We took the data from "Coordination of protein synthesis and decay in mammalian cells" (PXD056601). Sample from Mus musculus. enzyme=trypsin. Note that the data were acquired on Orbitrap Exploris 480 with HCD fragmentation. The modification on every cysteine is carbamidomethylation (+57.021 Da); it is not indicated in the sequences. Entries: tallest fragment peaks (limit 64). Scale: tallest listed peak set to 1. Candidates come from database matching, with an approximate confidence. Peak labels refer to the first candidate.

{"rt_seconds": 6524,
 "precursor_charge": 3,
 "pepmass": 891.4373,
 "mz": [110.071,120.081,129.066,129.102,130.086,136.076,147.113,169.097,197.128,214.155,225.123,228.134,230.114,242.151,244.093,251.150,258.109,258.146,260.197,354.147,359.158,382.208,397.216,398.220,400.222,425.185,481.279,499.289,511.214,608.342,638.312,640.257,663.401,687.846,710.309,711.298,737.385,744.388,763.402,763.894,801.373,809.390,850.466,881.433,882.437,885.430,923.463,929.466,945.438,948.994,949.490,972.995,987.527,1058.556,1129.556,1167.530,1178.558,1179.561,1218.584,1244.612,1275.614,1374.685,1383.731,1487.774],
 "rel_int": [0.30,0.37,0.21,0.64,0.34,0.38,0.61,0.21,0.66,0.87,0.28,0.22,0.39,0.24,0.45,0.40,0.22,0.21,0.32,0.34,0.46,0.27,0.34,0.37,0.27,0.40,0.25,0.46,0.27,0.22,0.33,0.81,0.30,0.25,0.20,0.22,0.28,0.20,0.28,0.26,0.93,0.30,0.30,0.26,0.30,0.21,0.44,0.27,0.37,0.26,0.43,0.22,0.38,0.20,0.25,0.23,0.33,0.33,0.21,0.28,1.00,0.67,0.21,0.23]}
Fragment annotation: 1275.614 -> y11, 214.155 -> a2, 640.257 -> b6-NH3, 1374.685 -> y12, 129.102 -> y1-H2O, 147.113 -> y1, 359.158 -> int(TQE), 244.093 -> int(NE), 923.463 -> y16(2+), 251.150 -> int(HL), 230.114 -> int(TQ), 136.076 -> imm Y, 987.527 -> y8, 130.086 -> y1-NH3, 1178.558 -> y21-H2O(2+), 638.312 -> y11(2+), 260.197 -> y2, 850.466 -> y7, 110.071 -> imm H, 809.390 -> b8-H2O, 737.385 -> y6, 225.123 -> b2-NH3, 400.222 -> int(AVTQ), 511.214 -> b5-NH3, 687.846 -> y12(2+), 242.151 -> b2, 1487.774 -> y13, 1167.530 -> b11-H2O, 258.109 -> int(QE), 711.298 -> b7-NH3, 972.995 -> y17(2+), 608.342 -> y5, 885.430 -> precursor-H2O(3+), 1218.584 -> y10, 710.309 -> b7-H2O, 744.388 -> y13(2+), 1058.556 -> y9
Proposed sequence: QLGDNEAVTQEIVGCAHLENYALK - 99%
Modified residues: only the fixed ones; Formula: C114H182N32O40S; Calculated mass: 2671.2912 Da; Mass error: -0.4 ppm; Backbone bonds with an ion: 14 of 23; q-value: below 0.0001; From protein: Vacuolar protein sorting-associated protein VTA1 homolog (Vta1, Q9CR26); Organism: Mus musculus